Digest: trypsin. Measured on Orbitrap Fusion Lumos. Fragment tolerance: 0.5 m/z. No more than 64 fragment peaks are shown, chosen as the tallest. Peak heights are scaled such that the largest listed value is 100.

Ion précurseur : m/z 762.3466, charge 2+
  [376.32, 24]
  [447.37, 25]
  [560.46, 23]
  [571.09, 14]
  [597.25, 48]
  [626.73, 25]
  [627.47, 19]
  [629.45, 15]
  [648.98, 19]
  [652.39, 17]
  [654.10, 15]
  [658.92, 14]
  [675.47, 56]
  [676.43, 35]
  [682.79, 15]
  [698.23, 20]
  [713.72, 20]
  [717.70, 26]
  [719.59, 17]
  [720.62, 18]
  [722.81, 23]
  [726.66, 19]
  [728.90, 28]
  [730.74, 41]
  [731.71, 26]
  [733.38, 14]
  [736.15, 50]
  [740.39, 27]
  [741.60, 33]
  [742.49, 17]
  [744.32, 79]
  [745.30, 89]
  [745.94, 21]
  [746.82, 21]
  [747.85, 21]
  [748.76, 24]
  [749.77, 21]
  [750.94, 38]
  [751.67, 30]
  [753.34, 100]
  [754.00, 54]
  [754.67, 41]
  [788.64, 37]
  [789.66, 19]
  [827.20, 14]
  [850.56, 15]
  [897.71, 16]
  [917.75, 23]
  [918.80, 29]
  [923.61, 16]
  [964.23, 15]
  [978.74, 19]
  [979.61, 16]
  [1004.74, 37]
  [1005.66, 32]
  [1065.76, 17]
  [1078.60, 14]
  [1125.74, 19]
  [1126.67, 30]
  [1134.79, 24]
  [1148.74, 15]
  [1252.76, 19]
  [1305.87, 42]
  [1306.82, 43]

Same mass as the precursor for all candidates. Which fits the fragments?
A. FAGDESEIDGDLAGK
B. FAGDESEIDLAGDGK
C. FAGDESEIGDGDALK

FAGDESEIDLAGDGK (B).

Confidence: 99%
Matched peaks: 376.32 y(4), 447.37 y(5), 560.46 y(6), 675.47 y(7), 753.34 precursor-H2O++, 788.64 y(8), 789.66 y(8) iso1, 917.75 y(9), 1004.74 y(10), 1148.74 b(11), 1305.87 y(13), 1306.82 y(13) iso1